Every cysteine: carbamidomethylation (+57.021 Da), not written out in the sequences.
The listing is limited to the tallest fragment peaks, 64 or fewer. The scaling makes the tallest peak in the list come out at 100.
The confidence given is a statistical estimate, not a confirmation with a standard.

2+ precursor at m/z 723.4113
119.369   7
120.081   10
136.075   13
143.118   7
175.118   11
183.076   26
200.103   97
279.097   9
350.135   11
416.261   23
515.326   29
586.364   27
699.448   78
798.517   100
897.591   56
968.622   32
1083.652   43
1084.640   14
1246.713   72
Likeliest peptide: AQYDAVVLAVGALR
Assignment confidence: 0.99
Not ruled out: n/a
Modifications: none
Calculated mass: 1444.8038 Da
Share of listed intensity explained: 94%
Backbone bonds with an ion: 10 of 13
Taxon: Amycolatopsis mediterranei
What each peak is:
imm. Y: 136.075
y1: 175.118
b2-NH3: 183.076
b2: 200.103
internal YD: 279.097
internal YDA: 350.135
y4: 416.261
y5: 515.326
y6: 586.364
y7: 699.448
y8: 798.517
y9: 897.591
y10: 968.622
y11: 1083.652
y12: 1246.713

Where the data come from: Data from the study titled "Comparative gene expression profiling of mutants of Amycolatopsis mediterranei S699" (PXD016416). Species of origin: Amycolatopsis mediterranei S699. Conditions of this sample: material: cells. Cleaved with trypsin. Instrument = Q Exactive.